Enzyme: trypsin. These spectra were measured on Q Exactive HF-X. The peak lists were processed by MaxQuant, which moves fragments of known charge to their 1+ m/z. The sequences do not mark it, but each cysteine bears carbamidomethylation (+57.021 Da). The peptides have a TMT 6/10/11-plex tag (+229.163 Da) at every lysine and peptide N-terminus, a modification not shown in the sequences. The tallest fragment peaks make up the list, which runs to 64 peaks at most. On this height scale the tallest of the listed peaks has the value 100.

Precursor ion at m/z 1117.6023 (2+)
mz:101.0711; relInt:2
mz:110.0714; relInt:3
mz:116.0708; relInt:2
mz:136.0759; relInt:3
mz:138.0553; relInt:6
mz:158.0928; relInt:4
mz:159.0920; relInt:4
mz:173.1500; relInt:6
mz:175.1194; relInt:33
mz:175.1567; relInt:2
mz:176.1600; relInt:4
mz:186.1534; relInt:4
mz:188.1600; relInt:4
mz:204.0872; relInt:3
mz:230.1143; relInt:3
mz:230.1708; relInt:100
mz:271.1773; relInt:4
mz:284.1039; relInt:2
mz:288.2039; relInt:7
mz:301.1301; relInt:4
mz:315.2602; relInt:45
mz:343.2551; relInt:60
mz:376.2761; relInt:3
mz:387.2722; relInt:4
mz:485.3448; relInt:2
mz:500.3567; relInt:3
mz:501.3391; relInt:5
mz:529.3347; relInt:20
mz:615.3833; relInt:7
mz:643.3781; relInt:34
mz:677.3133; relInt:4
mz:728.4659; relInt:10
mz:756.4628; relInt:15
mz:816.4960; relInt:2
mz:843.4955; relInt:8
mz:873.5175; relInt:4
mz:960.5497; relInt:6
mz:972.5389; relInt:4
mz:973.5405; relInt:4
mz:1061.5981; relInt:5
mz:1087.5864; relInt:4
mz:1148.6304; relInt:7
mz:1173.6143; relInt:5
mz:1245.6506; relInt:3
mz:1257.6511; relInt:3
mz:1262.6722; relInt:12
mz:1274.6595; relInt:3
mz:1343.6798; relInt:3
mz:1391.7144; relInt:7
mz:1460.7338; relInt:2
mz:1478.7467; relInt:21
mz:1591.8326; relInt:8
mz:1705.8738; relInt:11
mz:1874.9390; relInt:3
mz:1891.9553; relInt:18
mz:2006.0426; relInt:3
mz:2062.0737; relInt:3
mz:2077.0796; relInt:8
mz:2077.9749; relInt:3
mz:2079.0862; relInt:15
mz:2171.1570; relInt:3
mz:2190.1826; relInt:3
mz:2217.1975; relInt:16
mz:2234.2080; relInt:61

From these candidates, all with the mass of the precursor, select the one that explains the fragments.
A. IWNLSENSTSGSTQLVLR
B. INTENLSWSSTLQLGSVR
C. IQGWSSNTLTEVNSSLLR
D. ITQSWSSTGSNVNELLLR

A
Matches (b and y ions) = 23 for A, 6 for B, 4 for C and 4 for D.

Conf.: 99%
Ion assignments: 101.0711 Q immonium, 158.0928 y1-NH3, 159.0920 W immonium, 175.1194 y1, 230.1143 int. TQ, 230.1708 cleaved tag, 271.1773 y2-NH3, 288.2039 y2, 301.1301 int. WN, 315.2602 a1, 343.2551 b1, 387.2722 y3, 500.3567 y4, 501.3391 a2, 529.3347 b2, 615.3833 a3, 643.3781 b3, 728.4659 a4, 756.4628 b4, 816.4960 y7, 843.4955 b5, 873.5175 y8, 960.5497 y9, 972.5389 b6, 973.5405 b6 isotope, 1061.5981 y10, 1148.6304 y11, 1173.6143 b8, 1245.6506 y12-NH3, 1262.6722 y12, 1274.6595 b9, 1343.6798 b10-H2O, 1391.7144 y13, 1460.7338 y14-H2O, 1478.7467 y14, 1591.8326 y15, 1705.8738 y16, 1874.9390 y17-NH3, 1891.9553 y17, 2234.2080 prec